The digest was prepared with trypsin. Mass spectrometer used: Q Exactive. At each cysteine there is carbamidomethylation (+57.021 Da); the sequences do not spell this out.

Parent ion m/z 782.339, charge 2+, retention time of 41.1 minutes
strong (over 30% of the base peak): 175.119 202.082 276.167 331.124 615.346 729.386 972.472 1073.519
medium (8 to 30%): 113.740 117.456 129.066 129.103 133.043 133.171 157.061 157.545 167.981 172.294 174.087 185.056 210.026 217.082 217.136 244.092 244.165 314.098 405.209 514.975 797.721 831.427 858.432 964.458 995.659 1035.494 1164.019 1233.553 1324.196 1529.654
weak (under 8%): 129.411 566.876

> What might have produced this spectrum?
SNECTNENPLETR
How sure: high

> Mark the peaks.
{"175.12": "y1", "276.17": "y2", "405.21": "y3", "615.35": "y5", "729.39": "y6", "858.43": "y7", "972.47": "y8", "1073.52": "y9", "1233.55": "y10", "202.08": "b2", "331.12": "b3", "185.06": "b2-NH3", "314.10": "b3-NH3", "174.09": "a2", "244.09": "int NE", "133.04": "immonium C(cam)"}